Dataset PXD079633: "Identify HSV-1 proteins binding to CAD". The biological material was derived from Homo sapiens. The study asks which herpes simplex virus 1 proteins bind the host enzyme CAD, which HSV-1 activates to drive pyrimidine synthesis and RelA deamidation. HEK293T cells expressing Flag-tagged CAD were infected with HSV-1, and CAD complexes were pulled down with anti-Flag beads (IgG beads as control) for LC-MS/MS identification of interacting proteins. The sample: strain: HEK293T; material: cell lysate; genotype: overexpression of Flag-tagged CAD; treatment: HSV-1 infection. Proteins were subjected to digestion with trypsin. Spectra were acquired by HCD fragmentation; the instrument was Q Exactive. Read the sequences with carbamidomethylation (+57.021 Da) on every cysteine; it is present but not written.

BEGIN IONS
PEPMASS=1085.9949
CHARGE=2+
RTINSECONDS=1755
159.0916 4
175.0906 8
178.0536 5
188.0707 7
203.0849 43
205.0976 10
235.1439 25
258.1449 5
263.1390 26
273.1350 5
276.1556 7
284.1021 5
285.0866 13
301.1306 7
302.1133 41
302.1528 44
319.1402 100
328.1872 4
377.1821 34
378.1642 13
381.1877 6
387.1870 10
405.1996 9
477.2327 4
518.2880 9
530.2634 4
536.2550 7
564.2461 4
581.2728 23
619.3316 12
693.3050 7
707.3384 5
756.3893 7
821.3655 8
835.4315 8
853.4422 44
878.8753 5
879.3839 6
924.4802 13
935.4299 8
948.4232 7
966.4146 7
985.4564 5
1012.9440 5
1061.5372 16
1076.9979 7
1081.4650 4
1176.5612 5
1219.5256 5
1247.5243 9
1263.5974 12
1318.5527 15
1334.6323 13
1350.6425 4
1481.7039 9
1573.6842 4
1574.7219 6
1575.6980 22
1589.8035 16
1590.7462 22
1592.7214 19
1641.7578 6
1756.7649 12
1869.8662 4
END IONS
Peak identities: 175.0906 [a2] | 203.0849 [b2] | 258.1449 [y2-H2O] | 276.1556 [y2] | 302.1528 [b3] | 328.1872 [internal VID] | 387.1870 [y3-H2O] | 405.1996 [y3] | 518.2880 [y4] | 530.2634 [b5] | 619.3316 [y5] | 707.3384 [internal PHTLEE] | 756.3893 [y6] | 821.3655 [y14++] | 835.4315 [y7-H2O] | 853.4422 [y7] | 878.8753 [y15++] | 879.3839 [y15++ 13C] | 924.4802 [y8] | 935.4299 [y16++] | 948.4232 [b17++] | 1012.9440 [b18++] | 1061.5372 [y9] | 1076.9979 [parent-H2O++] | 1176.5612 [y10] | 1219.5256 [a11] | 1247.5243 [b11] | 1263.5974 [y11] | 1318.5527 [b12] | 1334.6323 [y12] | 1481.7039 [y13] | 1641.7578 [y14] | 1756.7649 [y15] | 1869.8662 [y16]
Proposed peptide: MAVIDCFASDHAPHTLEEK
Confidence in the match: confident, 99%
Modifications: only the fixed ones | Molecular formula: C93H143N25O31S2 | Theoretical neutral mass: 2169.9823 Da | Mass error: -3.3 ppm | Share of listed intensity explained: 46% | Bonds covered: 17 of 18 | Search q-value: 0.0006 | From protein: Multifunctional protein CAD (CAD, P27708) | Species: Homo sapiens | Cleavage: one end was not made by the enzyme | Order not shown by the fragments: M1-A2